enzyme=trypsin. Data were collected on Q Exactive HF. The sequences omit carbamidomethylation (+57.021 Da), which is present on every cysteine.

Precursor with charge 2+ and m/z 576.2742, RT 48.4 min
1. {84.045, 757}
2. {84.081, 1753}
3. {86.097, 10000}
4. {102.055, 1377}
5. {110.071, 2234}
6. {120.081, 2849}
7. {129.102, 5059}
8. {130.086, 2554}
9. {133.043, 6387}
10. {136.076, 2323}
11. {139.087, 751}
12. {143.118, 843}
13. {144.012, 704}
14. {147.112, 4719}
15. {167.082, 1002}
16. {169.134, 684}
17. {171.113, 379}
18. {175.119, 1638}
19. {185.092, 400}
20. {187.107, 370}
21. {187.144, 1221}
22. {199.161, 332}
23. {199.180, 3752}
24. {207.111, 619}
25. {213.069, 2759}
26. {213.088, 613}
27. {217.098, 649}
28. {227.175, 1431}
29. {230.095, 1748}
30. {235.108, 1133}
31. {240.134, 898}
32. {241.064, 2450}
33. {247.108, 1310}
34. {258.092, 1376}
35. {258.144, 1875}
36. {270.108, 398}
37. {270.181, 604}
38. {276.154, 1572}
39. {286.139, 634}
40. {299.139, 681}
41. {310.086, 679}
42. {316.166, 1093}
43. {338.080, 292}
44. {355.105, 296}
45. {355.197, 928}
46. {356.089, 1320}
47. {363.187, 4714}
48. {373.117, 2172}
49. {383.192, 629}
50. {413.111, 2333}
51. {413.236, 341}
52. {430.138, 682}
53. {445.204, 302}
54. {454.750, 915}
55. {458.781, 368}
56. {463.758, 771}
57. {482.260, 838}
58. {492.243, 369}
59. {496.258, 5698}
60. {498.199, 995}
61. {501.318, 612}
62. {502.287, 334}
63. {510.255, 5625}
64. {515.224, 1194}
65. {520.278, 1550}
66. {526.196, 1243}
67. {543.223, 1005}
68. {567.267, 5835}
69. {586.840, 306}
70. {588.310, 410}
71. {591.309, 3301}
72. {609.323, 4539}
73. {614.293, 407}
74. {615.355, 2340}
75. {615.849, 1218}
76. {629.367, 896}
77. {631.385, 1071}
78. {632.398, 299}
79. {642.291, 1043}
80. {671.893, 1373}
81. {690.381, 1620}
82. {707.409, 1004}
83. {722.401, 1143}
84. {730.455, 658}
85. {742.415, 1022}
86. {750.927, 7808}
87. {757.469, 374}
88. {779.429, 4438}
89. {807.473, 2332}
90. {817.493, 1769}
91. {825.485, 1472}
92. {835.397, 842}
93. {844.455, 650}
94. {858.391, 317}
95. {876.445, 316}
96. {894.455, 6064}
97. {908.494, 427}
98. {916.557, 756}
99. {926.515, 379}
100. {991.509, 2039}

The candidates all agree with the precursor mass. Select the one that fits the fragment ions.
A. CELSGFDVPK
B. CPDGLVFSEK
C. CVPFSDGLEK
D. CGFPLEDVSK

Answer B: CPDGLVFSEK.

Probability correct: 0.99
Fragment annotation: {"84.045": "imm(E-18)", "84.081": "imm(K-17)", "86.097": "imm(L/I)", "102.055": "imm(E)", "120.081": "imm(F)", "129.102": "y1-18", "130.086": "y1-17", "133.043": "a1", "143.118": "int. GL-28", "147.112": "y1", "171.113": "int. GL", "185.092": "int. PD-28", "207.111": "int. FS-28", "213.088": "int. PD", "217.098": "int. FS-18", "230.095": "a2", "235.108": "int. FS", "258.092": "b2", "258.144": "y2-18", "270.108": "int. PDG", "270.181": "int. GLV", "276.154": "y2", "286.139": "int. DGL", "355.105": "b3-18", "363.187": "y3", "373.117": "b3", "383.192": "int. PDGL", "430.138": "b4", "482.260": "int. PDGLV", "492.243": "y4-18", "496.258": "y9^2+", "510.255": "y4", "515.224": "a5", "543.223": "b5", "567.267": "precursor-18^2+", "591.309": "y5-18", "609.323": "y5", "614.293": "a6", "642.291": "b6", "722.401": "y6", "779.429": "y7", "876.445": "y8-18", "894.455": "y8", "991.509": "y9"}